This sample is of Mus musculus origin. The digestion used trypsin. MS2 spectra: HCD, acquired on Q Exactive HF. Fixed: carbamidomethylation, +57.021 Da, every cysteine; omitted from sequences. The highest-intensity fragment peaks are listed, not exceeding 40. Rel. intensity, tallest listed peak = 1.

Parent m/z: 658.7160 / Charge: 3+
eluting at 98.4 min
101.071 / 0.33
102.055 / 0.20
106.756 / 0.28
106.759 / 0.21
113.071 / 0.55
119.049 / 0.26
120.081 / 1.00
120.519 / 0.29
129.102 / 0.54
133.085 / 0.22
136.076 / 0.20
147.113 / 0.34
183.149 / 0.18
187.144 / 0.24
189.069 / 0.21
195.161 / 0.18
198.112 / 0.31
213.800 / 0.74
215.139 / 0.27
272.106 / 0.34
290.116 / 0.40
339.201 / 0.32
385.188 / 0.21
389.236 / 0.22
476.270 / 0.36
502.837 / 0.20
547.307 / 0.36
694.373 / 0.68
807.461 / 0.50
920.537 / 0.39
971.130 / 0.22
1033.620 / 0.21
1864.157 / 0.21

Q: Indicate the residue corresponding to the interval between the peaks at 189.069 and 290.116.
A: They sit 101.047 apart, and that matches threonine (T) (residue mass 101.048).

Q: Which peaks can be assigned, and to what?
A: 147.113 = y(1) | 389.236 = y(2) | 476.270 = y(3) | 547.307 = y(4) | 694.373 = y(5) | 807.461 = y(6) | 920.537 = y(7) | 1033.620 = y(8) | 189.069 = b(2) | 290.116 = b(3) | 129.102 = y(1)-H2O | 272.106 = b(3)-H2O | 385.188 = b(4)-H2O | 187.144 = internal-TL-CO | 215.139 = internal-TL | 339.201 = internal-PLQ | 101.071 = immonium Q | 120.081 = immonium F

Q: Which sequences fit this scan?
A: GMTLVTPLQLLLFASK[+114.0317]K
Conf.: probable, 90%